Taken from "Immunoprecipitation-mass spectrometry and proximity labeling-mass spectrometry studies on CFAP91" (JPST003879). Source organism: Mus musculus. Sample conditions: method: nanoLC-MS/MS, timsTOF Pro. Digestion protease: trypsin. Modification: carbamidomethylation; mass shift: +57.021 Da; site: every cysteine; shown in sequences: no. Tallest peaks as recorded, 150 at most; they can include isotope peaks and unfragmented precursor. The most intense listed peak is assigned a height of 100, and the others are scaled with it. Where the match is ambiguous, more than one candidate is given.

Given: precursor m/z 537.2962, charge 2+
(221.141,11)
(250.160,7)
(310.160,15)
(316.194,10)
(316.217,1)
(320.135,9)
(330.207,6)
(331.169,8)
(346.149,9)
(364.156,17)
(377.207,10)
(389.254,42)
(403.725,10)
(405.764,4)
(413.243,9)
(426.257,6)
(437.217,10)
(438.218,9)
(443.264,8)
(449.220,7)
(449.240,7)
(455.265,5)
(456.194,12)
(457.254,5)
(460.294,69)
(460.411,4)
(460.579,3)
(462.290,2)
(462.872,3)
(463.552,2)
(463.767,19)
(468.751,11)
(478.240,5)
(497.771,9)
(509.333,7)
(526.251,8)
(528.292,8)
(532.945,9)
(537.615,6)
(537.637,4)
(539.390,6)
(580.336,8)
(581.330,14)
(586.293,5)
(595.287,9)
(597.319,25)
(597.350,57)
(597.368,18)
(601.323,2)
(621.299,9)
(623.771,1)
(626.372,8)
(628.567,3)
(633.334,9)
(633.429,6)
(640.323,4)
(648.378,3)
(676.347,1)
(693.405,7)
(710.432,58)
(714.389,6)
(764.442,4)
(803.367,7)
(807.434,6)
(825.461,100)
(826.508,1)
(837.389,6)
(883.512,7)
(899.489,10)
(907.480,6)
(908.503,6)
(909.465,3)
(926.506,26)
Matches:
#1 FTDLHATIR - very strong
Theoretical neutral mass: 1072.5665 Da | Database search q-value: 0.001 | Protein match: EF-hand calcium-binding domain-containing protein 5 (Efcab5, A0JP43) | Protein positions: 691-699 | Taxon: Mus musculus | Residues the ladder does not order: T7-R9
Explained peaks:
| m/z | ion |
|---|---|
| 389.254 | y3+ |
| 460.294 | y4+ |
| 597.350 | y5+ |
| 710.432 | y6+ |
| 825.461 | y7+ |
| 926.506 | y8+ |
| 463.767 | y8++ |
| 364.156 | b3+ |
| 443.264 | y4-NH3+ |
| 693.405 | y6-NH3+ |
| 807.434 | y7-H2O+ |
| 908.503 | y8-H2O+ |
| 909.465 | y8-NH3+ |
| 528.292 | precursor-H2O++ |
| 437.217 | internal DLHA |